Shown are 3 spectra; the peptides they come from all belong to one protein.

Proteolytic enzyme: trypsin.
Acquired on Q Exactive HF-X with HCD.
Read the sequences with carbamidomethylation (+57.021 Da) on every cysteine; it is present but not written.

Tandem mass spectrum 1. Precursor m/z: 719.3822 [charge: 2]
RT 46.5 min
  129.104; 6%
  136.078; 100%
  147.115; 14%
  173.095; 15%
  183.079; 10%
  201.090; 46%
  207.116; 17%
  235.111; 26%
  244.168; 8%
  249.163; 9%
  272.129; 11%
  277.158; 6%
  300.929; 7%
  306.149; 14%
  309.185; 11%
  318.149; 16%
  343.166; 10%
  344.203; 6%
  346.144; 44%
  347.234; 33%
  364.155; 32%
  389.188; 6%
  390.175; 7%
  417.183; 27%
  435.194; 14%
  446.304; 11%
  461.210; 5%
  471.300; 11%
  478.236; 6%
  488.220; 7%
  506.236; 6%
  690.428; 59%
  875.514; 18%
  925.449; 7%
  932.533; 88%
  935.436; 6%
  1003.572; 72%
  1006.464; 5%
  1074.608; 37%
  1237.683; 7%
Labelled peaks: {"y1 +K": 147.12, "y3 +SL": 347.23, "y4 +V": 446.30, "y6 +PF": 690.43, "y8 +GQ": 875.51, "y9 +G": 932.53, "y10 +A": 1003.57, "y11 +A": 1074.61, "y12 +Y": 1237.68, "b2 +EA": 201.09, "b3 +Y": 364.16, "b4 +A": 435.19, "b5 +A": 506.24, "y1-H2O": 129.10, "b2-H2O": 183.08, "b3-H2O": 346.14, "b4-H2O": 417.18, "b5-H2O": 488.22, "a2": 173.10, "a5": 478.24, "int(AY-CO)": 207.12, "int(AY)": 235.11, "int(AYA)": 306.15, "int(PFV)": 344.20, "imm(Y)": 136.08}
Top candidate: EAYAAGGQPFVSLK 0.99

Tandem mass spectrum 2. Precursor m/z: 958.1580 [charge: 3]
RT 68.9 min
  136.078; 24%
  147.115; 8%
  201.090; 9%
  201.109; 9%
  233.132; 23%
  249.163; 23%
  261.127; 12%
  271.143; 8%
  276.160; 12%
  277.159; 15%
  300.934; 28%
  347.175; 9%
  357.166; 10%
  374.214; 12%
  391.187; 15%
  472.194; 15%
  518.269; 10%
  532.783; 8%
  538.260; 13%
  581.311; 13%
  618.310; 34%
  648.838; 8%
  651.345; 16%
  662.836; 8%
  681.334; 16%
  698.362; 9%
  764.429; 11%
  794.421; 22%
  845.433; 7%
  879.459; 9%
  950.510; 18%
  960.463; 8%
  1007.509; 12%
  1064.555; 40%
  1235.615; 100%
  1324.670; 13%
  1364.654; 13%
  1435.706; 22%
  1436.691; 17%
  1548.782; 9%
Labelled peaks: {"y1 +K": 147.12, "y2 +E": 276.16, "y3 +D": 391.19, "y4 +F": 538.26, "y5 +L": 651.35, "y6 +I": 764.43, "y7 +D": 879.46, "y8 +Q": 1007.51, "y10 +PM": 1235.62, "y10^2+": 618.31, "y11 +E": 1364.65, "y12 +A": 1435.71, "y13 +I": 1548.78, "b2 +YI": 277.16, "b6": 681.33, "b7 +I": 794.42, "b9 +GV": 950.51, "b10 +N": 1064.56, "b12 +PY": 1324.67, "a2": 249.16, "int(AE)": 201.09, "int(PY-CO)": 233.13, "int(PY)": 261.13, "int(GVN)": 271.14, "int(PMQ)": 357.17, "int(PYI)": 374.21, "int(PMQD)": 472.19, "int(PMQDIL)": 698.36, "imm(Y)": 136.08}
Top candidate: YIGEFAIGVNPYIAEPMQDILFDEK 0.99

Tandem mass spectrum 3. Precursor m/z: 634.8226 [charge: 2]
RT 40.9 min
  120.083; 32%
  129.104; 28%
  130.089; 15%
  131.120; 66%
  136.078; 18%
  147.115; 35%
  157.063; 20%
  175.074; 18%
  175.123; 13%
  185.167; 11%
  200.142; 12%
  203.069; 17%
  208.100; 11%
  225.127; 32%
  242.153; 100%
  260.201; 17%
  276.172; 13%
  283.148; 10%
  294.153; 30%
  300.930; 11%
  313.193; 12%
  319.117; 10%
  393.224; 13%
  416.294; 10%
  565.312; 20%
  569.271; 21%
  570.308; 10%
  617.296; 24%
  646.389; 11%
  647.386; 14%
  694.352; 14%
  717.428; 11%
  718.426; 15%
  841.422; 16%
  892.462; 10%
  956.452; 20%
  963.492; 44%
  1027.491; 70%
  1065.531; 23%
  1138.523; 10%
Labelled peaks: {"y1 +K": 147.12, "y2 +M[Oxidation]": 294.15, "y3 +V": 393.22, "y5 +TA": 565.31, "y6 +E": 694.35, "y7 +F": 841.42, "y8 +D": 956.45, "y9 +A": 1027.49, "b2 +LQ": 242.15, "b3 +A": 313.19, "y1-H2O": 129.10, "y1-NH3": 130.09, "y9-CH4SO": 963.49, "y10-NH3": 1138.52, "y10-H2O^2+": 569.27, "b2-NH3": 225.13, "imm(F)": 120.08}
Top candidate: LQADFETAVM[Oxidation]K 0.99

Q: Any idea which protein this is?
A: Aminopeptidase (BTBSAS_200005, A0A1D2L015, Brochothrix thermosphacta).

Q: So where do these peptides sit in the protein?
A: EAYAAGGQPFVSLK (44-57), LQADFETAVMK (76-86), YIGEFAIGVNPYIAEPMQDILFDEK (279-303).

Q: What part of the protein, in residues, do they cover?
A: 50 of 371 residues (13%).